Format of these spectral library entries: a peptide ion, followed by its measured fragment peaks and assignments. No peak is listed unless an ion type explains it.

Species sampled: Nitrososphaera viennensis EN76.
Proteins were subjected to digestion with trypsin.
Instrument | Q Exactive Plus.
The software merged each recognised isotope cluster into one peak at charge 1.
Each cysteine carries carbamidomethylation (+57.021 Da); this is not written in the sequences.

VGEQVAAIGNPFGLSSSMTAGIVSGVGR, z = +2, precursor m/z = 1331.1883
232.140 85 y2+
258.109 25 int. EQ
286.139 25 b3+
315.130 121 int. GEQ
388.229 40 y4+
414.199 193 b4+
475.262 184 y5+
574.331 167 y6+
584.304 43 b6+
655.338 215 b7+
687.418 31 y7+
744.436 96 y8+
768.421 143 b8+
815.473 37 y9+
825.450 31 b9+
1134.582 26 y12+
1222.630 60 b13-H2O+
1308.657 124 y14+
1478.761 317 y16+
1893.955 999 y20+
2007.033 406 y21+
Conf.: very high

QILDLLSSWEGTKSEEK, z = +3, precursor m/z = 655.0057
147.113 146 y1+
159.092 854 immonium W
201.123 287 int. LS
214.155 999 a2+
224.139 118 b2-H2O+
229.119 663 int. LD
242.149 206 b2+
258.145 181 y2-H2O+
276.154 167 y2+
338.210 80 b3-NH3+
342.203 352 int. ILD
453.236 427 b4-NH3+
492.233 142 y4+
565.338 184 b5-H2O+
634.294 346 y11++
678.424 99 b6-H2O+
690.838 369 y12++
778.396 574 y7+
907.437 499 y8+
1093.532 134 y9+
1267.593 470 y11+
Conf.: very high